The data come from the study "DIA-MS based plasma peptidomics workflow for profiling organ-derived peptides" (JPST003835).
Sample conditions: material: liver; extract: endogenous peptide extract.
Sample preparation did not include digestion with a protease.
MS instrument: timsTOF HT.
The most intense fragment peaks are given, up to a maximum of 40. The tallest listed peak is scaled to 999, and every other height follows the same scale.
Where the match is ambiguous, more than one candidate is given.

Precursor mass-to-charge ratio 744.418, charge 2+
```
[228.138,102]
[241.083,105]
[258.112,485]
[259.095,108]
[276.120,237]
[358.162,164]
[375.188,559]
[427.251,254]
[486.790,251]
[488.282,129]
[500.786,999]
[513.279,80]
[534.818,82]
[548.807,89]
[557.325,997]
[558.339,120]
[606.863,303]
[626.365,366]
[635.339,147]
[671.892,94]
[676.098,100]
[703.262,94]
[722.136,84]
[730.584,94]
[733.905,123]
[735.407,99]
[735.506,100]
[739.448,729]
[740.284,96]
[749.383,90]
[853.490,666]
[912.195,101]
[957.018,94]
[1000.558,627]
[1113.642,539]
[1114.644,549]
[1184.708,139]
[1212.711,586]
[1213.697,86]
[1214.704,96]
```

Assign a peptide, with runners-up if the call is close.
SPRTALINFLVQE (almost certain, 99%)

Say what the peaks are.
y2-H2O: 258.112
y2-NH3: 259.095
y2: 276.120
y3-NH3: 358.162
y3: 375.188
b8++: 427.251
b9++: 500.786
b5: 513.279
b10-NH3++: 548.807
b10++: 557.325
b11++: 606.863
b6: 626.365
y5: 635.339
parent-H2O++: 735.407
b7: 739.448
y6: 749.383
b8: 853.490
b9: 1000.558
b10: 1113.642
b10 M+1: 1114.644
b11: 1212.711

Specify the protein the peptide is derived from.
Probable leucine--tRNA ligase, mitochondrial (Lars2, Q8VDC0), residues 890 to 902.